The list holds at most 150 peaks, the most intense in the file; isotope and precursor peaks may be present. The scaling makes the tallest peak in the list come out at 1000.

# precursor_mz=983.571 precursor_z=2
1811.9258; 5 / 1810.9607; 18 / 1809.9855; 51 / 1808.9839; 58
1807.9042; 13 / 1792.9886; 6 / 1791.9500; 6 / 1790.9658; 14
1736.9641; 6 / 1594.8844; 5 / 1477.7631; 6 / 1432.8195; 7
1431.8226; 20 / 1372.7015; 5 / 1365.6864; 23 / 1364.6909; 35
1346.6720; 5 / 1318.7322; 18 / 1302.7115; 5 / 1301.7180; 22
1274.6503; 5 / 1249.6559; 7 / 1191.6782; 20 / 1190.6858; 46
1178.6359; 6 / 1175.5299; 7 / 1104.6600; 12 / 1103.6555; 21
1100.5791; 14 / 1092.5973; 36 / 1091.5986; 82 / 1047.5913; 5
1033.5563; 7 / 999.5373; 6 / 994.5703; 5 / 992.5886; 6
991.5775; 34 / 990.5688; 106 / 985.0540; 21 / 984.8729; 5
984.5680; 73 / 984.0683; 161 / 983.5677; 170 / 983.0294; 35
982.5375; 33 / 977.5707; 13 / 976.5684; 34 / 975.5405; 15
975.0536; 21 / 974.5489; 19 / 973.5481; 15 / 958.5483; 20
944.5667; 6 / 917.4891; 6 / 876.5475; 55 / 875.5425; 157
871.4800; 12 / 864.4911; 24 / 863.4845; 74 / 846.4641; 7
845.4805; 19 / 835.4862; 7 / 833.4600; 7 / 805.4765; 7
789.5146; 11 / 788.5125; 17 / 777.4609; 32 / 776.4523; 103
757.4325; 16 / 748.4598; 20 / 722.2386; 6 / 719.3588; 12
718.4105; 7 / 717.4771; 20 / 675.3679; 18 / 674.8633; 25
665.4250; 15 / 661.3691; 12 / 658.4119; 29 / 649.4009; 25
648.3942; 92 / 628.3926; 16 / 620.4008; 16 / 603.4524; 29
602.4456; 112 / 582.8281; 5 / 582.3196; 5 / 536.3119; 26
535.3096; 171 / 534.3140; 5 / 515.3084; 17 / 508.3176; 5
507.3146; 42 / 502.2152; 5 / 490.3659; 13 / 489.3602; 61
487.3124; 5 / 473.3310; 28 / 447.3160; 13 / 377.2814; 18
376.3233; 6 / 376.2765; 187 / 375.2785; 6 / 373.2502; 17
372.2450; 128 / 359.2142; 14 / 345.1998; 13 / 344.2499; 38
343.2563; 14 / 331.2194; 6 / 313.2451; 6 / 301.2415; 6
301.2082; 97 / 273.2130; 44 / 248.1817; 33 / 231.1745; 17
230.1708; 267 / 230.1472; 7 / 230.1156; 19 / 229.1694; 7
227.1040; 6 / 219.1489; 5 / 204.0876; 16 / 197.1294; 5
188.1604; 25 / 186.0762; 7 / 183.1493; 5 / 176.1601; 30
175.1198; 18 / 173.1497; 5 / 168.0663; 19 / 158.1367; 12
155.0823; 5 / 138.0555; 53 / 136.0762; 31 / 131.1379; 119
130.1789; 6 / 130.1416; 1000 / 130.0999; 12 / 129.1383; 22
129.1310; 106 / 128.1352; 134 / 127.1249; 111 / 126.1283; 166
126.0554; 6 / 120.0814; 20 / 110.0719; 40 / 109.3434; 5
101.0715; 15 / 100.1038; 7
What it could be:
1. (tmt)-AAYLQSLN(deam)SADLLK(tmt) 99%
PTMs: a TMT 6/10/11-plex tag on the N-terminus, deamidation on N8 and a TMT 6/10/11-plex tag on K14 | Elemental formula: C83[13C]8H150N18[15N]2O27 | Share of listed intensity explained: 80% | Bond coverage: 13 of 13 | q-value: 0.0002 | Observed mass: 1965.127 Da
Annotated peaks: [(101.0715, "immonium Q"), (126.1283, "reporter"), (127.1249, "reporter"), (128.1352, "reporter"), (129.1310, "reporter"), (129.1383, "reporter"), (130.1416, "reporter"), (131.1379, "reporter"), (136.0762, "immonium Y"), (230.1708, "cleaved tag"), (231.1745, "cleaved tag isotope"), (273.2130, "a(1)"), (301.2082, "b(1)"), (344.2499, "a(2)"), (372.2450, "b(2)"), (373.2502, "b(2) isotope"), (376.2765, "y(1)"), (377.2814, "y(1) isotope"), (489.3602, "y(2)"), (490.3659, "y(2) isotope"), (507.3146, "a(3)"), (508.3176, "a(3) isotope"), (535.3096, "b(3)"), (536.3119, "b(3) isotope"), (602.4456, "y(3)"), (603.4524, "y(3) isotope"), (620.4008, "a(4)"), (648.3942, "b(4)"), (649.4009, "b(4) isotope"), (717.4771, "y(4)"), (748.4598, "a(5)"), (776.4523, "b(5)"), (777.4609, "b(5) isotope"), (788.5125, "y(5)"), (789.5146, "y(5) isotope"), (835.4862, "a(6)"), (845.4805, "b(6)-H2O"), (846.4641, "b(6)-NH3"), (863.4845, "b(6)"), (864.4911, "b(6) isotope"), (875.5425, "y(6)"), (876.5475, "y(6) isotope"), (973.5481, "y(7)-NH3"), (976.5684, "b(7)"), (977.5707, "b(7) isotope"), (983.5677, "precursor 2+"), (984.0683, "precursor 2+ isotope"), (984.5680, "precursor 2+ 2nd isotope"), (990.5688, "y(7)"), (991.5775, "y(7) isotope"), (992.5886, "y(7) 2nd isotope"), (1091.5986, "b(8)"), (1092.5973, "b(8) isotope"), (1103.6555, "y(8)"), (1104.6600, "y(8) isotope"), (1178.6359, "b(9)"), (1190.6858, "y(9)"), (1249.6559, "b(10)"), (1301.7180, "y(10)-NH3"), (1302.7115, "y(10)-NH3 isotope"), (1346.6720, "b(11)-H2O"), (1364.6909, "b(11)"), (1365.6864, "b(11) isotope"), (1431.8226, "y(11)"), (1432.8195, "y(11) isotope"), (1594.8844, "y(12)")]

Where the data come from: The sample was prepared from Homo sapiens. Sample conditions: run type: fraction series; material: synovial tissue; mixed groups: rheumatoid arthritis pools and osteoarthritis pools; extract: high pH reversed-phase peptide fraction. The sample was digested using trypsin. Spectra were acquired by HCD fragmentation; the instrument was Q Exactive.